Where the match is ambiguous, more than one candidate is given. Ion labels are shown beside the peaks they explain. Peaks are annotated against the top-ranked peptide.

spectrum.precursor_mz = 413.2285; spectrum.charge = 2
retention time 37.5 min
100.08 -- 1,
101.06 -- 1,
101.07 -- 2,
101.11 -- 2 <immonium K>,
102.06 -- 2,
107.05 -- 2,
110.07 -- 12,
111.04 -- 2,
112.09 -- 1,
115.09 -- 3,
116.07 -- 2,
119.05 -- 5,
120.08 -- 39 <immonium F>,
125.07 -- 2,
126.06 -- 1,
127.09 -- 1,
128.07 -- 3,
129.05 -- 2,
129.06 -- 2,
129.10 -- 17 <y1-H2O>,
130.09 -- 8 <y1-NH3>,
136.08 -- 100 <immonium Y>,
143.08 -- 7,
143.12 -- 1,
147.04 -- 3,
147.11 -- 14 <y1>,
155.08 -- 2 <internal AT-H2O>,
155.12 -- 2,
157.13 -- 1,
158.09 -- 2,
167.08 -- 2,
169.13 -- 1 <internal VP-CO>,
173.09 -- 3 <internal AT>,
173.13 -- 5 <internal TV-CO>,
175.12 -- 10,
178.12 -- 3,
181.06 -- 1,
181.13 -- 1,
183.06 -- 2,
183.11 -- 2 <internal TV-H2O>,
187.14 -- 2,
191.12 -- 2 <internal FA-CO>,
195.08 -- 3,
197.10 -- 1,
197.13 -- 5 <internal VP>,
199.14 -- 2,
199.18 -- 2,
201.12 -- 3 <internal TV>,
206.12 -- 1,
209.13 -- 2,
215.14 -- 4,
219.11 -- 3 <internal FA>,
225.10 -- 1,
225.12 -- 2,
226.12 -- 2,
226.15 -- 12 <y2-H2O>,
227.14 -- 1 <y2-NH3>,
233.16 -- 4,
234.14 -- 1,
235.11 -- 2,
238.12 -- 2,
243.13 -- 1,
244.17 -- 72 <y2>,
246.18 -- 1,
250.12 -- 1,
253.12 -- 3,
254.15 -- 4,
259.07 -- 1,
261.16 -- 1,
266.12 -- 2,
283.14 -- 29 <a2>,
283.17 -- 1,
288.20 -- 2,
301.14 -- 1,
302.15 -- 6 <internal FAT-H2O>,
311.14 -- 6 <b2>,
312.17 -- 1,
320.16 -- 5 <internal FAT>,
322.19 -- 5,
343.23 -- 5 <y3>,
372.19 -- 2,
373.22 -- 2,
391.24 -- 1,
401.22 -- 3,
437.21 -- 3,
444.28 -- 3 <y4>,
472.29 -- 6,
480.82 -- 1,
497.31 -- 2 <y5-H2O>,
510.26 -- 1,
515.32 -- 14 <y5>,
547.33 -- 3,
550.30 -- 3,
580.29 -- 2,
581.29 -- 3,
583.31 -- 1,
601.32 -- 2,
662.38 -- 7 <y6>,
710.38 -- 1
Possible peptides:
#1 YFATVPK: 99%
Modified residues: none; Chemical formula: C41H60N8O10; Precursor error: -1.0 ppm; Explained intensity: 69%; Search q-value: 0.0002

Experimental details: The sample under study is from Drosophila melanogaster. Proteins were cut into peptides with trypsin. The instrument in this experiment was Q Exactive; ions were fragmented by HCD.